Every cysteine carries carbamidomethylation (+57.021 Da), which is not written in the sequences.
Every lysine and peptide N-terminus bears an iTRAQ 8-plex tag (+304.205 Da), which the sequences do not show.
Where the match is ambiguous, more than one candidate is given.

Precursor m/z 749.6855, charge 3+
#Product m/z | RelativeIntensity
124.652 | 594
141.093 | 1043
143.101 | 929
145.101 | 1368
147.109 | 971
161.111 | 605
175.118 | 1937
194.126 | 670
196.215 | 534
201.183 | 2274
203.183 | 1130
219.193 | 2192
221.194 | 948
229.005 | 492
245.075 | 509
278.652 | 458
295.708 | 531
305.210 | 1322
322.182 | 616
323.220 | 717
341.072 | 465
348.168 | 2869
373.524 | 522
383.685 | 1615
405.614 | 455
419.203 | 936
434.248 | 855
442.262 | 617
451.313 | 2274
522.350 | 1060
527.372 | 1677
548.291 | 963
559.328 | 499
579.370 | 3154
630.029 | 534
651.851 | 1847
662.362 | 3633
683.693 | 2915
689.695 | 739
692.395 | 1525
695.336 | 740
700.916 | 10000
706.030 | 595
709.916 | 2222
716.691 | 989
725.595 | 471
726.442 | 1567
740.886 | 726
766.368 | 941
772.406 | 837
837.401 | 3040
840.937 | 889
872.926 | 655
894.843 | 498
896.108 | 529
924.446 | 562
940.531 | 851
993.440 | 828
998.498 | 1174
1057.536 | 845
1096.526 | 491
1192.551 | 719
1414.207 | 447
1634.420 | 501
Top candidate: ENM(ox)AASS(ph)VSDEFGAK
P(correct): 0.75
Could also be: ENM(ox)AAS(ph)SVSDEFGAK 0.15; ENM(ox)AASSVS(ph)DEFGAK 0.10
The fragments leave the site open.
Fragment ions under the best match:
y1	451.313
y2	522.350
y3	579.370
y4	726.442
y7	1057.536
b1	434.248
b2	548.291
b3	695.336
b4	766.368
b5	837.401
b6	924.446
b7-H3PO4	993.440
intact tag	305.210

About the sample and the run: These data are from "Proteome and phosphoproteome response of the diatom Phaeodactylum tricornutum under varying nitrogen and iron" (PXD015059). Taxon: Phaeodactylum tricornutum. Sample details: material: cells; fraction: fraction 4. Instrument = LTQ Orbitrap Velos.